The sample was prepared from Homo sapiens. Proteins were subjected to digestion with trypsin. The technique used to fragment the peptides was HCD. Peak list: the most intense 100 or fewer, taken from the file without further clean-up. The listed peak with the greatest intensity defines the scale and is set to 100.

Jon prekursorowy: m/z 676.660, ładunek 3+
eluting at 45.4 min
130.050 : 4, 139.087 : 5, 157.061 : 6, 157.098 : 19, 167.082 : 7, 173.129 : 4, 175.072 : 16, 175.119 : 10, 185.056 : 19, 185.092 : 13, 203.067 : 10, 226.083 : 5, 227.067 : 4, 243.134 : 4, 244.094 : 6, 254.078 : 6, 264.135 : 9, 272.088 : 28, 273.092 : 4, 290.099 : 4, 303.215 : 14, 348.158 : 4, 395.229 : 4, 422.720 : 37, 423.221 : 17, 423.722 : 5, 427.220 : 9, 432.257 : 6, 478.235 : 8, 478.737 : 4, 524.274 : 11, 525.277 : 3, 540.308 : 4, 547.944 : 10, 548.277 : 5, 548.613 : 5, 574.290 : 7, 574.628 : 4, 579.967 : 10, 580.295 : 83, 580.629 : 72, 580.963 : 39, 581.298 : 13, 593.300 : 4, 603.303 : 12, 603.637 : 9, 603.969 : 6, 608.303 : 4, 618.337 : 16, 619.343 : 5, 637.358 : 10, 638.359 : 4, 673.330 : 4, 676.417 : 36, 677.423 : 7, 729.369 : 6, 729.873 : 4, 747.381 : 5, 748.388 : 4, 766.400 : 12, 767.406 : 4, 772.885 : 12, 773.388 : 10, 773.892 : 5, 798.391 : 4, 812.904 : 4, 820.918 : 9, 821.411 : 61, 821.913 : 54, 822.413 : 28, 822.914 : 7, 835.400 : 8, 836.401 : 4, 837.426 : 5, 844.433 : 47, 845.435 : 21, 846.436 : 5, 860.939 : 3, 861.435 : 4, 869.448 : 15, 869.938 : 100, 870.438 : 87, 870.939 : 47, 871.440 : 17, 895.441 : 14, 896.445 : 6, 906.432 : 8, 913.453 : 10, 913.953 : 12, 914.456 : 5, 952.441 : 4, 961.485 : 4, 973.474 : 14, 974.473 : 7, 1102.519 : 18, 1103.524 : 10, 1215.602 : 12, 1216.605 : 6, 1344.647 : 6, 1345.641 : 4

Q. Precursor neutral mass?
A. The neutral mass is 2026.958 Da, from (m/z − 1.00728) × 3.

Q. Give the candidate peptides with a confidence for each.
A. DSSPPSLQ[+0.9840]IEEPEWEKR
Assignment confidence: 99%

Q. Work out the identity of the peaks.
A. y1 = 175.119, y2 = 303.215, y3 = 432.257, y4 = 618.337, y5 = 747.381, y6 = 844.433, y6^2+ = 422.720, y7 = 973.474, y8 = 1102.519, y9 = 1215.602, y9^2+ = 608.303, y10 = 1344.647, y11^2+ = 729.369, y12^2+ = 772.885, y13^2+ = 821.411, y14^2+ = 869.938, y14^3+ = 580.295, y15^2+ = 913.453, b2 = 203.067, b3 = 290.099, y7-H2O^2+ = 478.235, y13-NH3^2+ = 812.904, y14-H2O^2+ = 860.939, b2-H2O = 185.056, b3-H2O = 272.088, a2 = 175.072, int(SP-CO) = 157.098, int(SP-H2O) = 167.082, int(SP) = 185.092, int(LQ[+0.9840]) = 243.134, int(PPSL) = 395.229, int(PSLQ[+0.9840]) = 427.220, int(PPSLQ[+0.9840]) = 524.274, int(PPSLQ[+0.9840]I) = 637.358, b3-H2O isotope = 273.092, y6^2+ isotope = 423.221, y6^2+ 2nd isotope = 423.722, y7-H2O^2+ isotope = 478.737, int(PPSLQ[+0.9840]) isotope = 525.277, y14^3+ isotope = 580.629, y14^3+ 2nd isotope = 580.963, y14^3+ 3rd isotope = 581.298, y4 isotope = 619.343, int(PPSLQ[+0.9840]I) isotope = 638.359, y11^2+ isotope = 729.873, y5 isotope = 748.388, y12^2+ isotope = 773.388, y12^2+ 2nd isotope = 773.892, y13^2+ isotope = 821.913, y13^2+ 2nd isotope = 822.413, y13^2+ 3rd isotope = 822.914, y6 isotope = 845.435, y6 2nd isotope = 846.436, y14-H2O^2+ isotope = 861.435, y14^2+ isotope = 870.438, y14^2+ 2nd isotope = 870.939, y14^2+ 3rd isotope = 871.440, y15^2+ isotope = 913.953, y15^2+ 2nd isotope = 914.456, y7 isotope = 974.473, y8 isotope = 1103.524, y9 isotope = 1216.605, y10 isotope = 1345.641